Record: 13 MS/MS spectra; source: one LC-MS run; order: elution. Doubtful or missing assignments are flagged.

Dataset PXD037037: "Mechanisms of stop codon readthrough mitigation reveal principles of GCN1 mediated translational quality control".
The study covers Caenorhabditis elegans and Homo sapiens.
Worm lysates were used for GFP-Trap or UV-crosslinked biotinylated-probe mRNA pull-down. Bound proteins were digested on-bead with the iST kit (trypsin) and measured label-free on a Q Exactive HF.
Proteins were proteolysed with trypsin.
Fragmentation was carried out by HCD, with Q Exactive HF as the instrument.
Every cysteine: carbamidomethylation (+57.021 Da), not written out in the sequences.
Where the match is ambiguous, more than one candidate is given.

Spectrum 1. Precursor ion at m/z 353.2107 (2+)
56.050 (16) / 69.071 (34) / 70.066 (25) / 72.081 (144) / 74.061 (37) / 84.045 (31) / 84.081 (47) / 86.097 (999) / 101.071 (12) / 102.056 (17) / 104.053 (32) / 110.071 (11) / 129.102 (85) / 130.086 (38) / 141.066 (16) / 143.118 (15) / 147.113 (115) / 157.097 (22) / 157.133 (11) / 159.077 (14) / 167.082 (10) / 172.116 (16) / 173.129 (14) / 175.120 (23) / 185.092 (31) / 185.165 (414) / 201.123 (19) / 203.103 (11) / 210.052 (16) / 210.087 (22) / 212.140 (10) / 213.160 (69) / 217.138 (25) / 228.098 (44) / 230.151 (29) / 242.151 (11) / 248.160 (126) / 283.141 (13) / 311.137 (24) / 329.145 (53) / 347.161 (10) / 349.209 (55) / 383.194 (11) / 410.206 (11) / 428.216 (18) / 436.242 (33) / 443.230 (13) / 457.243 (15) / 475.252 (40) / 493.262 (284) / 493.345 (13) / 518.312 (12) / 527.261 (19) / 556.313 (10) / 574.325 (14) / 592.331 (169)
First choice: IVGSTTK (confidence 95%)
Fragment annotation:
56.050 (16) "?" / 69.071 (34) "?" / 70.066 (25) "?" / 72.081 (144) "imm V" / 74.061 (37) "imm T" / 84.045 (31) "?" / 84.081 (47) "imm K-NH3" / 86.097 (999) "imm L/I" / 101.071 (12) "?" / 102.056 (17) "?" / 104.053 (32) "?" / 110.071 (11) "?" / 129.102 (85) "y1-H2O" / 130.086 (38) "y1-NH3" / 141.066 (16) "?" / 143.118 (15) "?" / 147.113 (115) "y1" / 157.097 (22) "int. VG" / 157.133 (11) "?" / 159.077 (14) "?" / 167.082 (10) "?" / 172.116 (16) "?" / 173.129 (14) "?" / 175.120 (23) "?" / 185.092 (31) "int. TT-H2O" / 185.165 (414) "a2" / 201.123 (19) "?" / 203.103 (11) "int. TT" / 210.052 (16) "?" / 210.087 (22) "?" / 212.140 (10) "?" / 213.160 (69) "b2" / 217.138 (25) "?" / 228.098 (44) "?" / 230.151 (29) "y2-H2O" / 242.151 (11) "?" / 248.160 (126) "y2" / 283.141 (13) "?" / 311.137 (24) "?" / 329.145 (53) "?" / 347.161 (10) "?" / 349.209 (55) "y3" / 383.194 (11) "?" / 410.206 (11) "?" / 428.216 (18) "?" / 436.242 (33) "y4" / 443.230 (13) "?" / 457.243 (15) "?" / 475.252 (40) "y5-H2O" / 493.262 (284) "y5" / 493.345 (13) "?" / 518.312 (12) "?" / 527.261 (19) "?" / 556.313 (10) "?" / 574.325 (14) "y6-H2O" / 592.331 (169) "y6"

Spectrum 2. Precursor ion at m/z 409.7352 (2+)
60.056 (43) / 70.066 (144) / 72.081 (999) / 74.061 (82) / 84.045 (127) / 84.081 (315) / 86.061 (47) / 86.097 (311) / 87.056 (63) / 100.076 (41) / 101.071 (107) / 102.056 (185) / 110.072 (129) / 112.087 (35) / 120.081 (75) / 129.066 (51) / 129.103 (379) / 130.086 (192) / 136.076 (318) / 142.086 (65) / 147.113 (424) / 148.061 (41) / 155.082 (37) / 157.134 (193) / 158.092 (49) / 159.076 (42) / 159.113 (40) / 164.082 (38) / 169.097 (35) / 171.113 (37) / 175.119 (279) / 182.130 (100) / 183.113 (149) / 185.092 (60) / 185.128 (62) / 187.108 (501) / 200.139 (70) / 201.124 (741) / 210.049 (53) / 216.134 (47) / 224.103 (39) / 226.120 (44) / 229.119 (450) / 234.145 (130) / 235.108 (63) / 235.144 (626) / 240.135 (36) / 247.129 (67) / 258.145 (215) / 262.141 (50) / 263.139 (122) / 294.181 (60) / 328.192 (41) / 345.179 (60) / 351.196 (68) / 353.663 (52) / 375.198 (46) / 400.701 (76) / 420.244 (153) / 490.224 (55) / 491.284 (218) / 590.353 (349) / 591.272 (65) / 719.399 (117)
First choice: VEASATLK (confidence 30%) or DIVKTDK (confidence 5%)
The fragments do not clearly separate these candidates.
Fragment annotation under the best match:
60.056 (43) "?" / 70.066 (144) "?" / 72.081 (999) "imm V" / 74.061 (82) "imm T" / 84.045 (127) "imm E-H2O" / 84.081 (315) "imm K-NH3" / 86.061 (47) "?" / 86.097 (311) "imm L/I" / 87.056 (63) "?" / 100.076 (41) "?" / 101.071 (107) "?" / 102.056 (185) "imm E" / 110.072 (129) "?" / 112.087 (35) "?" / 120.081 (75) "?" / 129.066 (51) "?" / 129.103 (379) "y1-H2O" / 130.086 (192) "y1-NH3" / 136.076 (318) "?" / 142.086 (65) "?" / 147.113 (424) "y1" / 148.061 (41) "?" / 155.082 (37) "?" / 157.134 (193) "?" / 158.092 (49) "?" / 159.076 (42) "?" / 159.113 (40) "?" / 164.082 (38) "?" / 169.097 (35) "?" / 171.113 (37) "?" / 175.119 (279) "?" / 182.130 (100) "?" / 183.113 (149) "?" / 185.092 (60) "?" / 185.128 (62) "?" / 187.108 (501) "?" / 200.139 (70) "?" / 201.124 (741) "a2" / 210.049 (53) "?" / 216.134 (47) "?" / 224.103 (39) "?" / 226.120 (44) "?" / 229.119 (450) "b2" / 234.145 (130) "?" / 235.108 (63) "?" / 235.144 (626) "?" / 240.135 (36) "?" / 247.129 (67) "?" / 258.145 (215) "?" / 262.141 (50) "?" / 263.139 (122) "?" / 294.181 (60) "?" / 328.192 (41) "?" / 345.179 (60) "?" / 351.196 (68) "y7-H2O 2+" / 353.663 (52) "?" / 375.198 (46) "?" / 400.701 (76) "?" / 420.244 (153) "?" / 490.224 (55) "?" / 491.284 (218) "?" / 590.353 (349) "y6" / 591.272 (65) "?" / 719.399 (117) "y7"

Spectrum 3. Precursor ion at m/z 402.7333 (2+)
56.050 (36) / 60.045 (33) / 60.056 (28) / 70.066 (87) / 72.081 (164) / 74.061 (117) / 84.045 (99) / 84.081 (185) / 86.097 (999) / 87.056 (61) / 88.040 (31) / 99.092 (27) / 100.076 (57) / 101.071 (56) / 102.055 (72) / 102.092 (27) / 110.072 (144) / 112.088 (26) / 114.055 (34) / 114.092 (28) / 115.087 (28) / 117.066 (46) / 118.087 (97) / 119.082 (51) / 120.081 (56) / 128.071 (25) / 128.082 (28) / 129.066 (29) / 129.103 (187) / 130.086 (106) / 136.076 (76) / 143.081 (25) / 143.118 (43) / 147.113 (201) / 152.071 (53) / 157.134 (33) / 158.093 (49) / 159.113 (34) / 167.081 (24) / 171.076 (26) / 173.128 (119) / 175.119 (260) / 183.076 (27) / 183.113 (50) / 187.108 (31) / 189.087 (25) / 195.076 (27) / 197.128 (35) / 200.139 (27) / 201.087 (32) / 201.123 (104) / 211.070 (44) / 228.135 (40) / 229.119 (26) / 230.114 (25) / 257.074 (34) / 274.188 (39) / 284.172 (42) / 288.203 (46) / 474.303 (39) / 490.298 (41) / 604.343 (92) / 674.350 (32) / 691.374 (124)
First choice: LSNTTLR (confidence 80%)
Fragment annotation:
56.050 (36) "?" / 60.045 (33) "imm S" / 60.056 (28) "?" / 70.066 (87) "?" / 72.081 (164) "?" / 74.061 (117) "imm T" / 84.045 (99) "?" / 84.081 (185) "?" / 86.097 (999) "imm L/I" / 87.056 (61) "imm N" / 88.040 (31) "?" / 99.092 (27) "?" / 100.076 (57) "?" / 101.071 (56) "?" / 102.055 (72) "?" / 102.092 (27) "?" / 110.072 (144) "?" / 112.088 (26) "imm R-NH3" / 114.055 (34) "?" / 114.092 (28) "?" / 115.087 (28) "?" / 117.066 (46) "?" / 118.087 (97) "?" / 119.082 (51) "?" / 120.081 (56) "?" / 128.071 (25) "?" / 128.082 (28) "?" / 129.066 (29) "?" / 129.103 (187) "?" / 130.086 (106) "?" / 136.076 (76) "?" / 143.081 (25) "?" / 143.118 (43) "?" / 147.113 (201) "?" / 152.071 (53) "?" / 157.134 (33) "?" / 158.093 (49) "y1-NH3" / 159.113 (34) "?" / 167.081 (24) "?" / 171.076 (26) "?" / 173.128 (119) "a2" / 175.119 (260) "y1" / 183.076 (27) "?" / 183.113 (50) "b2-H2O" / 187.108 (31) "?" / 189.087 (25) "?" / 195.076 (27) "?" / 197.128 (35) "?" / 200.139 (27) "?" / 201.087 (32) "?" / 201.123 (104) "b2" / 211.070 (44) "?" / 228.135 (40) "?" / 229.119 (26) "?" / 230.114 (25) "?" / 257.074 (34) "?" / 274.188 (39) "?" / 284.172 (42) "?" / 288.203 (46) "y2" / 474.303 (39) "?" / 490.298 (41) "y4" / 604.343 (92) "y5" / 674.350 (32) "y6-NH3" / 691.374 (124) "y6"

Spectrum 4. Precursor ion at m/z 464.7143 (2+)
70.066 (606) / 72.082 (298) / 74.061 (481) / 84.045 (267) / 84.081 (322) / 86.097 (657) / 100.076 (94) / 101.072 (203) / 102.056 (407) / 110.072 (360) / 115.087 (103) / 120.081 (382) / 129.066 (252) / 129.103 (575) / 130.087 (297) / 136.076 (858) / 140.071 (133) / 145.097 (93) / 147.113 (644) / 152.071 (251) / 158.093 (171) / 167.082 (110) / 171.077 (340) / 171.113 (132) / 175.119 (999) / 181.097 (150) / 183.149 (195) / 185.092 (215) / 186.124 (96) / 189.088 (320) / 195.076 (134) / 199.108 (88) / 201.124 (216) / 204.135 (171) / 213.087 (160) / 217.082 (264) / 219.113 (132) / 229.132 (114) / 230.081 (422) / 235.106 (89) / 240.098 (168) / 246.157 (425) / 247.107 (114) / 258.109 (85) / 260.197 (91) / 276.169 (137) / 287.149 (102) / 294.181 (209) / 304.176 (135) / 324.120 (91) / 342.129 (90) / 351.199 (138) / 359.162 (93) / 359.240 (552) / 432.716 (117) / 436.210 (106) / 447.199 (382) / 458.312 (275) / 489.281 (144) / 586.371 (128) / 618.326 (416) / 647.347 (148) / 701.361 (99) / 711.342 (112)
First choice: unknown

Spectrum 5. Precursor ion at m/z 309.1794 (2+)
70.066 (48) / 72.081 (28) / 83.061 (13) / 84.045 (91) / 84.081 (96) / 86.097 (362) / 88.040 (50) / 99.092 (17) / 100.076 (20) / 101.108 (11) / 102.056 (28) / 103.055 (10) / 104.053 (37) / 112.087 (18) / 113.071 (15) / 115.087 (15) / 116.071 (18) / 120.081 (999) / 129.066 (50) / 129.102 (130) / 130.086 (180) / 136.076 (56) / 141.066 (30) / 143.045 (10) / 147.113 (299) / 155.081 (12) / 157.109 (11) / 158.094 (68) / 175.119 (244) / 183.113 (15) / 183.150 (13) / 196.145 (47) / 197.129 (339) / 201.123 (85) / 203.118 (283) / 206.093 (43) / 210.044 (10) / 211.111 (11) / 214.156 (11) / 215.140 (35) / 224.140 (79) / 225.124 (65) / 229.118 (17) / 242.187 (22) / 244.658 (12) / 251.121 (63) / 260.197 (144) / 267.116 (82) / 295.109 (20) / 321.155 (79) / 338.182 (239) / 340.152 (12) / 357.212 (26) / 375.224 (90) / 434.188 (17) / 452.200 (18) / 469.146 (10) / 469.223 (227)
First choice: none found

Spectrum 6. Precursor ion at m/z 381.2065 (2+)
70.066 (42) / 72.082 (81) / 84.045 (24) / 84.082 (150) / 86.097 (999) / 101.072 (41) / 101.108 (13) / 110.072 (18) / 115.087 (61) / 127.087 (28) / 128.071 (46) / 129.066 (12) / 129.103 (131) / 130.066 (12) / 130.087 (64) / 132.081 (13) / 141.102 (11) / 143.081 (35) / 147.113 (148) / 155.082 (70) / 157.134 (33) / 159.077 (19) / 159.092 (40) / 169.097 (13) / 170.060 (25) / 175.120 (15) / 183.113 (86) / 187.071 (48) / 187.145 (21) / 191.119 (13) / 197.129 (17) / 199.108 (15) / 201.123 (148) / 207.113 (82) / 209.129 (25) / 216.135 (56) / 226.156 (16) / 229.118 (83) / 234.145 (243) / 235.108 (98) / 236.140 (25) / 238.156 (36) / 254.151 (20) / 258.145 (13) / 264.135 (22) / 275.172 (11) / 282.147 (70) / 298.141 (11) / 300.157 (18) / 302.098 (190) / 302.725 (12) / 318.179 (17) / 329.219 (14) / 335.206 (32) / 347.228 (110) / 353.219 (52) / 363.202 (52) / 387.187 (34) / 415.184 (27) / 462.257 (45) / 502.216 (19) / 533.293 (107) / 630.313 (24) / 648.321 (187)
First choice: LDADLSK (confidence 95%)
Fragment annotation:
70.066 (42) "?" / 72.082 (81) "?" / 84.045 (24) "?" / 84.082 (150) "imm K-NH3" / 86.097 (999) "imm L/I" / 101.072 (41) "?" / 101.108 (13) "imm K" / 110.072 (18) "?" / 115.087 (61) "?" / 127.087 (28) "?" / 128.071 (46) "?" / 129.066 (12) "?" / 129.103 (131) "y1-H2O" / 130.066 (12) "?" / 130.087 (64) "y1-NH3" / 132.081 (13) "?" / 141.102 (11) "?" / 143.081 (35) "?" / 147.113 (148) "y1" / 155.082 (70) "?" / 157.134 (33) "?" / 159.077 (19) "int. DA-CO" / 159.092 (40) "?" / 169.097 (13) "?" / 170.060 (25) "?" / 175.120 (15) "?" / 183.113 (86) "?" / 187.071 (48) "int. DA" / 187.145 (21) "?" / 191.119 (13) "?" / 197.129 (17) "?" / 199.108 (15) "?" / 201.123 (148) "a2" / 207.113 (82) "?" / 209.129 (25) "?" / 216.135 (56) "y2-H2O" / 226.156 (16) "?" / 229.118 (83) "b2" / 234.145 (243) "y2" / 235.108 (98) "?" / 236.140 (25) "?" / 238.156 (36) "?" / 254.151 (20) "?" / 258.145 (13) "y5-H2O 2+" / 264.135 (22) "?" / 275.172 (11) "?" / 282.147 (70) "b3-H2O" / 298.141 (11) "?" / 300.157 (18) "b3" / 302.098 (190) "int. DAD" / 302.725 (12) "?" / 318.179 (17) "?" / 329.219 (14) "y3-H2O" / 335.206 (32) "?" / 347.228 (110) "y3" / 353.219 (52) "?" / 363.202 (52) "?" / 387.187 (34) "a4" / 415.184 (27) "b4" / 462.257 (45) "y4" / 502.216 (19) "?" / 533.293 (107) "y5" / 630.313 (24) "y6-H2O" / 648.321 (187) "y6"

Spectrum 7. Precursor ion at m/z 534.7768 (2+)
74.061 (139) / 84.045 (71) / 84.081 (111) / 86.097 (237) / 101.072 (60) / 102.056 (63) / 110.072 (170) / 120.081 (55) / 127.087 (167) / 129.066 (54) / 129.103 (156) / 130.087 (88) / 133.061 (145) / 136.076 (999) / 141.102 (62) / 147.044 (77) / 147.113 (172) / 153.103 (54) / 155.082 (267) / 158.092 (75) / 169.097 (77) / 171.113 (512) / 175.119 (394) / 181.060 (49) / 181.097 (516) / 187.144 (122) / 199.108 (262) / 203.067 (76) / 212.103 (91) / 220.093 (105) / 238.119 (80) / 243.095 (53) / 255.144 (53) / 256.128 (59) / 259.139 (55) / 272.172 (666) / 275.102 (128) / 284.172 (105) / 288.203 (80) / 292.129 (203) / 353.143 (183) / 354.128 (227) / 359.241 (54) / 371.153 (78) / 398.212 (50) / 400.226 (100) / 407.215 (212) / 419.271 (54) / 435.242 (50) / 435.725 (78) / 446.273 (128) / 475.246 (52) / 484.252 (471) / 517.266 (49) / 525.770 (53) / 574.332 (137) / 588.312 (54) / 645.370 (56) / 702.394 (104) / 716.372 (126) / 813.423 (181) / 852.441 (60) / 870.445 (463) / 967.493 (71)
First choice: TPGSGAGEKHK (confidence 75%)
Fragment annotation:
74.061 (139) "a1" / 84.045 (71) "imm E-H2O" / 84.081 (111) "imm K-NH3" / 86.097 (237) "?" / 101.072 (60) "?" / 102.056 (63) "imm E" / 110.072 (170) "imm H" / 120.081 (55) "?" / 127.087 (167) "?" / 129.066 (54) "?" / 129.103 (156) "y1-H2O" / 130.087 (88) "y1-NH3" / 133.061 (145) "?" / 136.076 (999) "?" / 141.102 (62) "?" / 147.044 (77) "?" / 147.113 (172) "y1" / 153.103 (54) "?" / 155.082 (267) "?" / 158.092 (75) "?" / 169.097 (77) "?" / 171.113 (512) "a2" / 175.119 (394) "?" / 181.060 (49) "?" / 181.097 (516) "b2-H2O" / 187.144 (122) "?" / 199.108 (262) "b2" / 203.067 (76) "?" / 212.103 (91) "?" / 220.093 (105) "?" / 238.119 (80) "b3-H2O" / 243.095 (53) "?" / 255.144 (53) "?" / 256.128 (59) "b3" / 259.139 (55) "?" / 272.172 (666) "?" / 275.102 (128) "?" / 284.172 (105) "y2" / 288.203 (80) "?" / 292.129 (203) "?" / 353.143 (183) "?" / 354.128 (227) "?" / 359.241 (54) "?" / 371.153 (78) "?" / 398.212 (50) "y8-H2O 2+" / 400.226 (100) "?" / 407.215 (212) "y8 2+" / 419.271 (54) "?" / 435.242 (50) "?" / 435.725 (78) "y9 2+" / 446.273 (128) "?" / 475.246 (52) "y10-H2O 2+" / 484.252 (471) "y10 2+" / 517.266 (49) "?" / 525.770 (53) "precursor-H2O 2+" / 574.332 (137) "?" / 588.312 (54) "?" / 645.370 (56) "?" / 702.394 (104) "?" / 716.372 (126) "?" / 813.423 (181) "y8" / 852.441 (60) "y9-H2O" / 870.445 (463) "y9" / 967.493 (71) "y10"

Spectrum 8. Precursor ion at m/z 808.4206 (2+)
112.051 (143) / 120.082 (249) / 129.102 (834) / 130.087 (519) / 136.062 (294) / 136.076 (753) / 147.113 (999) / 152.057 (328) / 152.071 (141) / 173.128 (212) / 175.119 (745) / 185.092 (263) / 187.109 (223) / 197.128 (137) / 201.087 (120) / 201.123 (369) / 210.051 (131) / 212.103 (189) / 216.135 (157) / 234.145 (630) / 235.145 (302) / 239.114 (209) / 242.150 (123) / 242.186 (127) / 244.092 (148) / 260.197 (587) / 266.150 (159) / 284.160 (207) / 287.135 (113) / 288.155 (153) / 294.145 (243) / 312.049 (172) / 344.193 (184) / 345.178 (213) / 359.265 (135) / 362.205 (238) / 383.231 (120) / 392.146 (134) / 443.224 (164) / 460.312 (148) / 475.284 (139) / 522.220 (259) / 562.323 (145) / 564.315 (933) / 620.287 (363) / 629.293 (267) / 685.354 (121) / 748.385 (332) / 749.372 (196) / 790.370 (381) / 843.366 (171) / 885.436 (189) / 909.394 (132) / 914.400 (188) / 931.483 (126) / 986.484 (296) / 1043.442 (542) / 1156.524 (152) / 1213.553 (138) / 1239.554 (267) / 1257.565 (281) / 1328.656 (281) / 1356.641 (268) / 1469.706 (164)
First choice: GRNEEQEAELTVLK (confidence 95%)
Fragment annotation:
112.051 (143) "?" / 120.082 (249) "?" / 129.102 (834) "y1-H2O" / 130.087 (519) "y1-NH3" / 136.062 (294) "?" / 136.076 (753) "?" / 147.113 (999) "y1" / 152.057 (328) "?" / 152.071 (141) "?" / 173.128 (212) "?" / 175.119 (745) "?" / 185.092 (263) "?" / 187.109 (223) "?" / 197.128 (137) "?" / 201.087 (120) "?" / 201.123 (369) "?" / 210.051 (131) "?" / 212.103 (189) "?" / 216.135 (157) "?" / 234.145 (630) "?" / 235.145 (302) "?" / 239.114 (209) "?" / 242.150 (123) "?" / 242.186 (127) "y2-H2O" / 244.092 (148) "?" / 260.197 (587) "y2" / 266.150 (159) "?" / 284.160 (207) "?" / 287.135 (113) "?" / 288.155 (153) "?" / 294.145 (243) "?" / 312.049 (172) "?" / 344.193 (184) "?" / 345.178 (213) "?" / 359.265 (135) "y3" / 362.205 (238) "?" / 383.231 (120) "?" / 392.146 (134) "?" / 443.224 (164) "?" / 460.312 (148) "y4" / 475.284 (139) "?" / 522.220 (259) "b9 2+" / 562.323 (145) "?" / 564.315 (933) "?" / 620.287 (363) "b11-H2O 2+" / 629.293 (267) "b11 2+" / 685.354 (121) "?" / 748.385 (332) "?" / 749.372 (196) "?" / 790.370 (381) "?" / 843.366 (171) "b7" / 885.436 (189) "?" / 909.394 (132) "?" / 914.400 (188) "b8" / 931.483 (126) "?" / 986.484 (296) "?" / 1043.442 (542) "b9" / 1156.524 (152) "b10" / 1213.553 (138) "?" / 1239.554 (267) "b11-H2O" / 1257.565 (281) "b11" / 1328.656 (281) "?" / 1356.641 (268) "b12" / 1469.706 (164) "b13"

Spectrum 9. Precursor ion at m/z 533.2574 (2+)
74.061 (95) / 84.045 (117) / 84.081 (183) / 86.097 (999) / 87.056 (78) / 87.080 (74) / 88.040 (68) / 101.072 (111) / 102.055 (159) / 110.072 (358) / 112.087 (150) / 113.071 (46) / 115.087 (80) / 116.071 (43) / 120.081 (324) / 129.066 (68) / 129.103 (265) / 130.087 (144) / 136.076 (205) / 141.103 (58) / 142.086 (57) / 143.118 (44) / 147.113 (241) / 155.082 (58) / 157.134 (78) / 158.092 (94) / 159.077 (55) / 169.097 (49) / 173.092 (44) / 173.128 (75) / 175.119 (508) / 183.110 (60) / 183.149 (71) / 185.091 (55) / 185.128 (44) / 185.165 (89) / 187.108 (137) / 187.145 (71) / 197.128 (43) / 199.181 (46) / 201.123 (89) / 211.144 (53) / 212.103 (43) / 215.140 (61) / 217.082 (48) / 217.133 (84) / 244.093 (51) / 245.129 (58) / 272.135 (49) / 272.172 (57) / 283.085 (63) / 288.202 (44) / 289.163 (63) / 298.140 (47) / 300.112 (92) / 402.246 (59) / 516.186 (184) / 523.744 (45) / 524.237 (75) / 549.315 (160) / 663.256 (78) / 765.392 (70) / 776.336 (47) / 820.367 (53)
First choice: no confident match

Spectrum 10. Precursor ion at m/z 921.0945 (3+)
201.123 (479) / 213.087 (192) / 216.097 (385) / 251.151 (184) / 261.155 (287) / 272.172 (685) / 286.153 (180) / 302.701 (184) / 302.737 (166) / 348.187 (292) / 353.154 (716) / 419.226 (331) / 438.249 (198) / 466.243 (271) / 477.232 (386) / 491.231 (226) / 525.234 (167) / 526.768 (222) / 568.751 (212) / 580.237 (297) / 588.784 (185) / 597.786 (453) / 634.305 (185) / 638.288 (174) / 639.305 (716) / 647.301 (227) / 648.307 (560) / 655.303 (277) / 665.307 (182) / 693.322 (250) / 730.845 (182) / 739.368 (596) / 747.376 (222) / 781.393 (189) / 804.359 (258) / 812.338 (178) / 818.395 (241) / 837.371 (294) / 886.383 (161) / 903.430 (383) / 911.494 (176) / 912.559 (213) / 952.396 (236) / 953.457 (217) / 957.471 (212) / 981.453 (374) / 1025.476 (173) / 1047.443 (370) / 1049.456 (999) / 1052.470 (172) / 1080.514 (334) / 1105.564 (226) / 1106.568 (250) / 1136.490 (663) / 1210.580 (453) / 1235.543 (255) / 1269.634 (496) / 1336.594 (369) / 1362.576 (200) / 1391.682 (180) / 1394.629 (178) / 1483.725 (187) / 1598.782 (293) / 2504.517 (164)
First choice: unidentified

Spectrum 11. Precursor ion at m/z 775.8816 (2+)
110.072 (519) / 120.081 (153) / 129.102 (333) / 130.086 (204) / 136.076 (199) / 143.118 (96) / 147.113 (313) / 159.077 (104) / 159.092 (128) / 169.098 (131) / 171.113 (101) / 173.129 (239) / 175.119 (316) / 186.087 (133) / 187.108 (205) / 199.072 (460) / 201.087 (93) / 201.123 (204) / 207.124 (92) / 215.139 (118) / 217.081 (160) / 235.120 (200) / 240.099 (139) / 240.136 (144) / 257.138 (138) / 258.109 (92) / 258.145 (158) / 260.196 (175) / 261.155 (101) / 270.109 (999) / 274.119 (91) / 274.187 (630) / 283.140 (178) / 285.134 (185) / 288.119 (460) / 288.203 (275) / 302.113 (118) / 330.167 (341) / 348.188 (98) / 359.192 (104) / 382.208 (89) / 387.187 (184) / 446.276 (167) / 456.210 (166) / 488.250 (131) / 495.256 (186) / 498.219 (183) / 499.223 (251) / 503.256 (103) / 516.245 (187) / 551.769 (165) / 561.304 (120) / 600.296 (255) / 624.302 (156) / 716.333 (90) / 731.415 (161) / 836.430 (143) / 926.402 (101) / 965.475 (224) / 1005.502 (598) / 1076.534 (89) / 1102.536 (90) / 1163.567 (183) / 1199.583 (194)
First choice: none found

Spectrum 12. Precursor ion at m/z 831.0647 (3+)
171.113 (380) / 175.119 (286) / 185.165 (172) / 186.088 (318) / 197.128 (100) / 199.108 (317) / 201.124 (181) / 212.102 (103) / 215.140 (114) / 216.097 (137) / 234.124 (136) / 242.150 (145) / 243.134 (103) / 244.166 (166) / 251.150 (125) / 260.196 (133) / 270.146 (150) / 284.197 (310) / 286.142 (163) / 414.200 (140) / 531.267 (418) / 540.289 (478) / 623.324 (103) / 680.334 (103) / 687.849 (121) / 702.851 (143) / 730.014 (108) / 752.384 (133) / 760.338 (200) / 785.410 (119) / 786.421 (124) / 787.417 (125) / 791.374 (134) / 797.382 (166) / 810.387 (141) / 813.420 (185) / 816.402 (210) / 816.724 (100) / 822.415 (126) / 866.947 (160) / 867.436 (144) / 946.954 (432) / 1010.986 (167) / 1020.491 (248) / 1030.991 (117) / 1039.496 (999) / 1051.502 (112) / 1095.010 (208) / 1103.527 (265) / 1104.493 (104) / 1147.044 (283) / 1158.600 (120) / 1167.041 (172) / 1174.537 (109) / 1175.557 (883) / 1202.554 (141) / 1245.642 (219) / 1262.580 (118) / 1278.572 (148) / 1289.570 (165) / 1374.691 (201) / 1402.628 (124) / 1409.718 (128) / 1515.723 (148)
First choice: no peptide assigned

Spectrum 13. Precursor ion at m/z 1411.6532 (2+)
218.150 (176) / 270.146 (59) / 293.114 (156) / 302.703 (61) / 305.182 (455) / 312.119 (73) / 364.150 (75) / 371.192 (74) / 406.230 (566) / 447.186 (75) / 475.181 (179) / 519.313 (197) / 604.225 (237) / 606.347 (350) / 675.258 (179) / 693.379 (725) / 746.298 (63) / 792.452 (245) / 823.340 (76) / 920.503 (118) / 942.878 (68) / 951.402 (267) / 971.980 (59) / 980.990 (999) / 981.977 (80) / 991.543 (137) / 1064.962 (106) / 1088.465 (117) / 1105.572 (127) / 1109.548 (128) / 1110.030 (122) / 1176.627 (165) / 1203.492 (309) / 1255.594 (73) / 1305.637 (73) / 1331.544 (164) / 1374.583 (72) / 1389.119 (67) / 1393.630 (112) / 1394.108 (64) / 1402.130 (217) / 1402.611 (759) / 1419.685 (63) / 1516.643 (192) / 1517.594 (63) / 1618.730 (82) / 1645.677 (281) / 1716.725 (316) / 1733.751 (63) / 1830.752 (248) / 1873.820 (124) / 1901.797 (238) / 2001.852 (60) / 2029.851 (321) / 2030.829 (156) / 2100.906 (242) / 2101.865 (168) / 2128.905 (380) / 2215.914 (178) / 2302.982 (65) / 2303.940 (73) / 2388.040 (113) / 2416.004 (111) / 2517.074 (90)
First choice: not identified